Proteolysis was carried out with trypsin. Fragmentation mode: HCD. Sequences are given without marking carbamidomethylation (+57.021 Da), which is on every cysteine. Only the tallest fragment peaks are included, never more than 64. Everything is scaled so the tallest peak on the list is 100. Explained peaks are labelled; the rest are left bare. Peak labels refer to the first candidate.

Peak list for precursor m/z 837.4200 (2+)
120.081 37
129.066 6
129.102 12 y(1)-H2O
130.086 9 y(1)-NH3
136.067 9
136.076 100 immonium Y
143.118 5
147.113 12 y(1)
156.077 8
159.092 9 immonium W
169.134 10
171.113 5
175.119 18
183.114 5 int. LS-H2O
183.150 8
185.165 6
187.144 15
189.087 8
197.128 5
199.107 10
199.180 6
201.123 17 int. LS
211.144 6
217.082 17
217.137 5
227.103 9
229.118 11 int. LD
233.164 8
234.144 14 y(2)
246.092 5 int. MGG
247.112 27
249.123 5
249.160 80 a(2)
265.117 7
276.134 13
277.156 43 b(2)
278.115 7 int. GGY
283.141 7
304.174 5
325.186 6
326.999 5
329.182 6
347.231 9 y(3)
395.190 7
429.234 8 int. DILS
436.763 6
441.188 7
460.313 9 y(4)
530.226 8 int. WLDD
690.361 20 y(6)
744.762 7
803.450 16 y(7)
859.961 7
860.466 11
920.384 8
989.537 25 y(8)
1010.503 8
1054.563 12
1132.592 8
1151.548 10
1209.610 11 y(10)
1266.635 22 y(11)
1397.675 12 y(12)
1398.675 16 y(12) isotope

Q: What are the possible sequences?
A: YLMGGYWLDDILSK
Reliability: 99%

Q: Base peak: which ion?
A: The signal at m/z 136.076 is annotated immonium Y: the immonium ion of tyrosine.

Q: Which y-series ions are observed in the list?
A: y1, y2, y3, y4, y6, y7, y8, y10, y11 and y12.